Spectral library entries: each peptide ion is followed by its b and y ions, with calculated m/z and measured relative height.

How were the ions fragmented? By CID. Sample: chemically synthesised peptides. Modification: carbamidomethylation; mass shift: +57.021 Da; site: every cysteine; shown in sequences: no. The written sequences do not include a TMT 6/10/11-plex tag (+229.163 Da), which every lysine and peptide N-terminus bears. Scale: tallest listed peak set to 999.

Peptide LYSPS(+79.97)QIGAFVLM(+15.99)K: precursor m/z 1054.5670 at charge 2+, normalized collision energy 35
- 343.2543/250 b1+
- 376.2757/450 y1+
- 505.7990/170 y7++
- 506.3176/519 b2+
- 523.3112/140 y2+
- 562.3410/20 y8++
- 593.3496/909 b3+
- 626.3702/20 y9++
- 636.3952/260 y3+
- 690.4024/170 b4+
- 709.8694/100 y10++
- 735.4636/190 y4+
- 758.3958/50 y11++
- 857.4008/110 b5+
- 882.5320/390 y5+
- 883.4435/230 y13++
- 953.5692/280 y6+
- 985.4594/160 b6+
- 1010.5906/999 y7+
- 1098.5433/260 b7+
- 1123.6747/290 y8+
- 1155.5648/90 b8+
- 1226.6019/110 b9+
- 1251.7333/470 y9+
- 1373.6704/110 b10+
- 1418.7316/450 y10+
- 1472.7388/200 b11+
- 1515.7844/260 y11+
- 1585.8229/60 b12+
- 1602.8164/80 y12+
- 1732.8583/100 b13+
- 1765.8798/90 y13+

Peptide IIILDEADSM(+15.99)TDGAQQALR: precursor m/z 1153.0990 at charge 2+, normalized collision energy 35
- 343.2543/55 b1+
- 456.3383/222 b2+
- 569.4224/278 b3+
- 615.3573/55 y5+
- 682.5065/166 b4+
- 743.4158/999 y7+
- 797.5334/666 b5+
- 858.4428/111 y8+
- 926.5760/222 b6+
- 959.4905/111 y9+
- 997.6131/222 b7+
- 1112.6400/888 b8+
- 1193.5579/444 y11+
- 1199.6721/55 b9+
- 1308.5848/111 y12+
- 1379.6219/111 y13+
- 1508.6646/333 y14+
- 1562.7821/500 b12+
- 1623.6915/166 y15+
- 1736.7755/111 y16+
- 1849.8596/55 y17+
- 1962.9437/55 y18+

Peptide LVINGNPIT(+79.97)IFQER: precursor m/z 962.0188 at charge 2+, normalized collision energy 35
- 304.1616/20 y2+
- 343.2543/320 b1+
- 432.2201/80 y3+
- 442.3227/599 b2+
- 493.7390/30 y7++
- 555.4067/410 b3+
- 579.2885/589 y4+
- 599.2868/10 y9++
- 627.7975/20 y10++
- 669.4497/320 b4+
- 684.8190/70 y11++
- 692.3726/989 y5+
- 726.4711/170 b5+
- 741.3610/70 y12++
- 790.8953/70 y13++
- 840.5141/999 b6+
- 873.3866/100 y6+
- 937.5668/130 b7+
- 986.4707/260 y7+
- 1050.6509/330 b8+
- 1083.5234/410 y8+
- 1197.5664/40 y9+
- 1231.6649/60 b9+
- 1254.5878/170 y10+
- 1344.7490/30 b10+
- 1368.6307/260 y11+
- 1481.7148/380 y12+
- 1491.8174/80 b11+
- 1580.7832/90 y13+
- 1619.8760/30 b12+
- 1748.9186/90 b13+